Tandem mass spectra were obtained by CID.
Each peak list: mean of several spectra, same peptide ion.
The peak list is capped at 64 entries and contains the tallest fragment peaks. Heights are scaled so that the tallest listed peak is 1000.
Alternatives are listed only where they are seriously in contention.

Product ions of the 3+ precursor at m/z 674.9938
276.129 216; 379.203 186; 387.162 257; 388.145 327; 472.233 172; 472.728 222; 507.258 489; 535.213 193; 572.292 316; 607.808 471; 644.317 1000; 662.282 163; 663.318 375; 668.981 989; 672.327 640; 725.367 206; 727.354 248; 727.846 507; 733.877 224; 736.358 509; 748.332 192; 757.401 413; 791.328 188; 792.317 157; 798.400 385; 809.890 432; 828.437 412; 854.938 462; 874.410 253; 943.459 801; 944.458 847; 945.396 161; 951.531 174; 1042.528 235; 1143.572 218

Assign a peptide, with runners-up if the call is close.
QFEFQEATVDAIHQGFR - confident, 99%

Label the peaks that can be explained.
276.129 = b(2); 379.203 = y(3); 387.162 = b(3)-H2O; 388.145 = b(3)-NH3; 472.233 = y(8)²⁺; 507.258 = y(4); 535.213 = b(4)-NH3; 572.292 = y(10)²⁺; 607.808 = y(11)²⁺; 644.317 = y(5); 662.282 = b(5)-H2O; 663.318 = y(12)-H2O²⁺; 668.981 = precursor-H2O³⁺; 672.327 = y(12)²⁺; 727.354 = y(13)-H2O²⁺; 727.846 = y(13)-NH3²⁺; 736.358 = y(13)²⁺; 757.401 = y(6); 791.328 = b(6)-H2O; 792.317 = b(6)-NH3; 809.890 = y(14)²⁺; 828.437 = y(7); 874.410 = y(15)²⁺; 943.459 = y(8); 944.458 = y(8) isotope; 1042.528 = y(9); 1143.572 = y(10)

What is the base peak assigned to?
The identity of the m/z 644.317 peak is y(5): the last 5 residues (HQGFR), charge 1+.